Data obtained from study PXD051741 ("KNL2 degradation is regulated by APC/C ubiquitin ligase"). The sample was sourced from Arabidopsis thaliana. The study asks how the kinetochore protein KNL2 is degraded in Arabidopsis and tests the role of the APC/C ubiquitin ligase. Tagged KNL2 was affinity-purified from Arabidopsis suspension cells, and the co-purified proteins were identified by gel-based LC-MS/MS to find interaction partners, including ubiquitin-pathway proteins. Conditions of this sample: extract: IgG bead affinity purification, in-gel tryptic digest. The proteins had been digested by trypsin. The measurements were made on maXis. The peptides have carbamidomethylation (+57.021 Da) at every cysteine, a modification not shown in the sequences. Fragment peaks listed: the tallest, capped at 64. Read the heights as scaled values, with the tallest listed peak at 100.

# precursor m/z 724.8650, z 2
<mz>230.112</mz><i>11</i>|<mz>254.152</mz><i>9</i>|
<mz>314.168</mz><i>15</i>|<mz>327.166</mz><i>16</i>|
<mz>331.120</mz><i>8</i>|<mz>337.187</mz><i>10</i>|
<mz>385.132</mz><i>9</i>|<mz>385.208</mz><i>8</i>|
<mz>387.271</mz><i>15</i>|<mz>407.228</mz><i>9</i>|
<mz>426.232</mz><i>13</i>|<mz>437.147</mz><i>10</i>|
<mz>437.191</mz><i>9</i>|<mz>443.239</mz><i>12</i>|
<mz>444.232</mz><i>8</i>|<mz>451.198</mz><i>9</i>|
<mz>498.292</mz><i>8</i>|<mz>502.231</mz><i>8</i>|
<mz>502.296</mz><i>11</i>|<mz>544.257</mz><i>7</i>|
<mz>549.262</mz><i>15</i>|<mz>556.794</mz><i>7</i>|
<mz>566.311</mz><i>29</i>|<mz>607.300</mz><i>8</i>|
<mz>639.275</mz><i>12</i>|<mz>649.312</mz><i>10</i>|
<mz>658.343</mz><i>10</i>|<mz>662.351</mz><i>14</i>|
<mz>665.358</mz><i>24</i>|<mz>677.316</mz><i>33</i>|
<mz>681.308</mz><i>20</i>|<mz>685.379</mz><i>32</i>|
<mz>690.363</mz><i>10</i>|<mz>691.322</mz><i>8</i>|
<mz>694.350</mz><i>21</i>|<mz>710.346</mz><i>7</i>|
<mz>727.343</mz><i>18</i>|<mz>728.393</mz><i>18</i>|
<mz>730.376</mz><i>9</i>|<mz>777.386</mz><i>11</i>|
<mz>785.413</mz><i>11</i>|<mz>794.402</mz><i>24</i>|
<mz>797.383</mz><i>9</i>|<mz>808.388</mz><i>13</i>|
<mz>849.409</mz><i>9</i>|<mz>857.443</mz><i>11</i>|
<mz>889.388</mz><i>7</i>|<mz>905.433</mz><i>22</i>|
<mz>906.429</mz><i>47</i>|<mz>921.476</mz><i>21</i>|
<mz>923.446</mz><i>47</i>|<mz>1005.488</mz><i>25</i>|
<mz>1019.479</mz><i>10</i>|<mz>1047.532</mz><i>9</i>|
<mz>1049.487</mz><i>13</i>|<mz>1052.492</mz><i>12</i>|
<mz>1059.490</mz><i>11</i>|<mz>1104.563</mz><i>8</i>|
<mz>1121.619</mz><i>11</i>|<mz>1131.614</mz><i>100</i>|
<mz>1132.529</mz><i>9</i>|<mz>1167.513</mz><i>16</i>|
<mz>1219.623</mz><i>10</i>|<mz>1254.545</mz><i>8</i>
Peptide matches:
  ATATVVPQHWQPN	confident
Mods: none; Chemical formula: C65H97N19O19; Monoisotopic mass: 1447.7208 Da; Precursor mass error: -3.7 ppm; Share of listed intensity explained: 17%; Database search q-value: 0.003; Measured neutral mass: 1447.715 Da; Specificity: one end was not made by the enzyme; Order not shown by the fragments: A1-T4, P7-Q8, W10-Q11, P12-N13
Ions assigned: 230.112 y(2), 327.166 b(4)-H2O, 426.232 b(5)-H2O, 444.232 b(9)-H2O++, 544.257 y(4), 681.308 y(5), 889.388 y(7)-NH3, 906.429 y(7), 1005.488 y(8), 1104.563 y(9), 1219.623 b(11)